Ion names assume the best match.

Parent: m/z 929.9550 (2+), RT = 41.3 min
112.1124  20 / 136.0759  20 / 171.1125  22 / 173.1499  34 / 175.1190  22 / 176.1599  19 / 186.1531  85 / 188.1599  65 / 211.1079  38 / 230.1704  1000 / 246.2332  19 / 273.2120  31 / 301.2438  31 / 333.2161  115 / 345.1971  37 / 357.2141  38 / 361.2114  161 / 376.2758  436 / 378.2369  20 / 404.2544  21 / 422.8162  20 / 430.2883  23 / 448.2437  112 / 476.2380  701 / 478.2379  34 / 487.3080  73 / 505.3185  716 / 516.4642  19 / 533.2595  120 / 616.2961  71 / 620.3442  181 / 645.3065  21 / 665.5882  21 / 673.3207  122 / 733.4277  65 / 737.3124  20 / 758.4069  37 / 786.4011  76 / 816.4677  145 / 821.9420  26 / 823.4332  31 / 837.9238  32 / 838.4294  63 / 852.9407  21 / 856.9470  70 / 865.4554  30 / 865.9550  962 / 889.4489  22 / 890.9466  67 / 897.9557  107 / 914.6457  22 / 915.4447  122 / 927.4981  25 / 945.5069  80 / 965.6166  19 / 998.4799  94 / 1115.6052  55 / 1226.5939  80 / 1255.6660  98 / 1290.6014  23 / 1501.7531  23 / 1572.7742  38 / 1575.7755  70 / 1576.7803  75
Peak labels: y1 +K[TMT6plex] 376.28 | y2 +E 505.32 | y3 +D 620.34 | y4 +I 733.43 | b1 +[TMT6plex]-M 361.21 | b2 +D 476.24 | b3 +G 533.26 | b5 +M[Oxidation]G 737.31 | y2-18 487.31 | y5-64 816.47 | y6-64 945.51 | b4-64 616.30 | b5-64 673.32 | b6-64 786.40 | b7-64 915.44 | a1 333.22 | a2 448.24 | prec-64^2+ 897.96 | intact tag 230.17
Putative IDs:
  [TMT6plex]-MDGM[Oxidation]GIEM[Oxidation]IDEK[TMT6plex], 99%
Chemical formula: C71[13C]8H133N15[15N]2O27S3; Precursor mass error: +1.4 ppm; Explained intensity: 63%; Bond coverage: 8 of 11; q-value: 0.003; Source protein: Laminin subunit alpha-2 (Lama2, Q60675); Taxon: Mus musculus; Observed mass: 1857.895 Da; Stretches of unproven order: M4-G5, I6-M8

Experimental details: The analysed material came from Mus musculus. Protein digestion was performed with trypsin. Mass spectrometer Q Exactive, fragmentation HCD.